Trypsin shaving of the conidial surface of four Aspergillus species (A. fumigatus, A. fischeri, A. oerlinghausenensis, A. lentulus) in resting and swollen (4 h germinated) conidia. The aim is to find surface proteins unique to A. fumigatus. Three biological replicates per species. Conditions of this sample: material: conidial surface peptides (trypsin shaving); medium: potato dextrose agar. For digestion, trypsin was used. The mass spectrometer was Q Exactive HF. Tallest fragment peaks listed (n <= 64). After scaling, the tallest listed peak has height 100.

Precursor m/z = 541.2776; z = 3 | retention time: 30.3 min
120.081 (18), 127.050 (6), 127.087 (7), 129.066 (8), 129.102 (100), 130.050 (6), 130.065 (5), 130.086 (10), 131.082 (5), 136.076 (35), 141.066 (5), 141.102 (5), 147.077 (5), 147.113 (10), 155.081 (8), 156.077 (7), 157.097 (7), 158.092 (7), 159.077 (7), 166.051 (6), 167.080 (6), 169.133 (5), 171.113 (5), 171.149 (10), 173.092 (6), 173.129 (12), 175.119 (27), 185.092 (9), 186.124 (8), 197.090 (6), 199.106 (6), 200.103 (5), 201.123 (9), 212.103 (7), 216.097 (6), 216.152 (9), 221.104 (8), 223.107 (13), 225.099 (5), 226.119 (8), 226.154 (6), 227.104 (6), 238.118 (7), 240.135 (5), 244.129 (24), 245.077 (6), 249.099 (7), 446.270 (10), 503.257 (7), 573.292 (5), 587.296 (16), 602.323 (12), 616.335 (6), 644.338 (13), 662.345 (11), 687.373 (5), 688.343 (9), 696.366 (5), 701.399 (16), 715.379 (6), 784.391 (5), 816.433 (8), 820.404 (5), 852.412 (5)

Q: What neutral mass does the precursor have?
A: 1620.811 Da, from (m/z − 1.00728) × 3.

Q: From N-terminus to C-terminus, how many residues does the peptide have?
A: Residue count: 16.

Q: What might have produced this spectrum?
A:
#1 IRTDSAASSASESLAR - 99%

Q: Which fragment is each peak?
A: 175.119 y(1) +R, 446.270 y(4) +SLA, 662.345 y(6) +SE, 820.404 y(8) +SA, 186.124 b(3)^2+ +IRT, 573.292 b(5) +DS, 644.338 b(6) +A, 715.379 b(7) +A, 158.092 y(1)-NH3, 127.087 b(2)-NH3^2+, 784.391 b(8)-H2O

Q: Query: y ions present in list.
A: y1, y4, y6 and y8.

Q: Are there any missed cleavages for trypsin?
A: Number missed: 1, directly after R2.

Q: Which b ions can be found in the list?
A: b3, b5, b6 and b7.

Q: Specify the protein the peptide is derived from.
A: non-specific serine/threonine protein kinase (ALT_1538, A0AAN4PCS8, Aspergillus lentulus), residues 156 to 171 (other genes whose proteins hold it: 3).